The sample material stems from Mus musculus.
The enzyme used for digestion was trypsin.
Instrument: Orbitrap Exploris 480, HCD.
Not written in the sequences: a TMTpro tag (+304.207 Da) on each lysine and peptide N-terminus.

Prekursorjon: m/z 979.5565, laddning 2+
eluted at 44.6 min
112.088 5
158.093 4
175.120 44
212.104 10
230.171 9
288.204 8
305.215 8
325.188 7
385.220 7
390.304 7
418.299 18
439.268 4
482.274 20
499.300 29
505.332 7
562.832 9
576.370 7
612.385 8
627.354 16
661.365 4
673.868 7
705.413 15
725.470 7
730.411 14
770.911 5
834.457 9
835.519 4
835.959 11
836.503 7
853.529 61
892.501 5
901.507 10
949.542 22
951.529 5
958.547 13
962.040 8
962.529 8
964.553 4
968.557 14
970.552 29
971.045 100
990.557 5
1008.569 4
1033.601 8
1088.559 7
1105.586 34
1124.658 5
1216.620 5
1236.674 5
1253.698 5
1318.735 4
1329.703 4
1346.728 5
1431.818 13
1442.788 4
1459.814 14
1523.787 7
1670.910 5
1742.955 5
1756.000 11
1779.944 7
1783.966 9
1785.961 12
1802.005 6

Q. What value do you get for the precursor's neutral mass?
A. Computed: 1957.098 Da. Method: (m/z − 1.00728) × 2.

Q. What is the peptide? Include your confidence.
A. LSAEERDQLLPNLR (confidence 0.99)

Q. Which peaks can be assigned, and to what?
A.
imm R-NH3 112.088
y1-NH3 158.093
y1 175.120
internal-PN 212.104
y2 288.204
tag ion 305.215
internal-LPN 325.188
y3-NH3 385.220
a1 390.304
b1 418.299
y4-NH3 482.274
y4 499.300
b2 505.332
y9²⁺ 562.832
b3 576.370
y5 612.385
y10²⁺ 627.354
b9²⁺ 673.868
b4 705.413
y6 725.470
b10²⁺ 730.411
y13²⁺ 770.911
b5 834.457
b12²⁺ 835.959
y7-NH3 836.503
y7 853.529
b13²⁺ 892.501
y8-NH3 951.529
y8 968.557
prec-H2O²⁺ 970.552
prec-NH3²⁺ 971.045
b6 990.557
b7-NH3 1088.559
b7 1105.586
y9 1124.658
b8-NH3 1216.620
y10-NH3 1236.674
y10 1253.698
a9 1318.735
b9-NH3 1329.703
b9 1346.728
a10 1431.818
b10-NH3 1442.788
b10 1459.814
y13-NH3 1523.787
b12 1670.910

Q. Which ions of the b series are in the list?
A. b1, b2, b3, b4, b5, b6, b7, b9, b10, b12 and b13.